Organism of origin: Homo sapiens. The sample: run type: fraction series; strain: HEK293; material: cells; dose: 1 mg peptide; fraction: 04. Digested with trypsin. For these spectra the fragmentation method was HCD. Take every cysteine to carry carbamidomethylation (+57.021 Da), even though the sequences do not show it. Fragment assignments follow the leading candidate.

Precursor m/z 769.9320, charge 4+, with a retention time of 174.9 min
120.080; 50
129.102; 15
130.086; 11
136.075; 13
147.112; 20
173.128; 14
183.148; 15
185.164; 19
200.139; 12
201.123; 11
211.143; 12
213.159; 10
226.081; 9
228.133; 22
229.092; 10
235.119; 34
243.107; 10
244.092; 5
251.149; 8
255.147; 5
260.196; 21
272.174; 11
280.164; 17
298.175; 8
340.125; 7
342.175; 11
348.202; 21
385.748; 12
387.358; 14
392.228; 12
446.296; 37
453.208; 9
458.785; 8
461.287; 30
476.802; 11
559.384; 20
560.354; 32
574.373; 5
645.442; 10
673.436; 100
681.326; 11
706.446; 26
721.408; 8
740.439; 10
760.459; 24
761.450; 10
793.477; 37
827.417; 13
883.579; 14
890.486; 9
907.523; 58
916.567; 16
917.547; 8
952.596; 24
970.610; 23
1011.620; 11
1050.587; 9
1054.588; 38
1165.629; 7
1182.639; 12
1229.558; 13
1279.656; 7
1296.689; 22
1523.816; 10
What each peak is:
m/z 673.436: b(6)
m/z 907.523: y(8)
m/z 120.080: imm F
m/z 1054.588: y(9)
m/z 793.477: y(7)
m/z 446.296: y(4)
m/z 235.119: int PH
m/z 560.354: b(5)
m/z 461.287: int LPHL
m/z 706.446: y(6)
m/z 952.596: b(9)-H2O
m/z 970.610: b(9)
m/z 228.133: int NL
m/z 1296.689: y(11)
m/z 348.202: int LPH
m/z 260.196: y(2)
m/z 559.384: y(5)
m/z 147.112: y(1)
m/z 185.164: a(2)
m/z 280.164: int PLS-H2O
m/z 129.102: y(1)-H2O
m/z 183.148: int LP-CO
m/z 883.579: b(8)
m/z 173.128: int LS-CO
m/z 385.748: b(7)++
m/z 1182.639: y(10)
m/z 211.143: int LP
m/z 200.139: int NL-CO
m/z 476.802: b(9)-H2O++
m/z 201.123: int LS
m/z 130.086: y(1)-NH3
m/z 342.175: int NNL
m/z 243.107: int NQ
m/z 1523.816: y(13)
m/z 229.092: int NN
m/z 645.442: a(6)
m/z 213.159: b(2)
m/z 890.486: y(8)-NH3
m/z 226.081: int EN-H2O
m/z 298.175: int PLS
m/z 251.149: int HL
m/z 1279.656: y(11)-NH3
m/z 1165.629: y(10)-NH3
m/z 244.092: int EN
Match: VLPHLIPLSIENNLNLNQFNSFISVIK
ID confidence: confident, 99%
Mods: none; Bonds covered: 17 of 26; From protein: SCY1-like protein 2 (SCYL2, Q6P3W7); Taxon: Homo sapiens; Order not fixed by the main ion series: V1-L2, P3-L5, I10-L14, N15-L16, S24-V25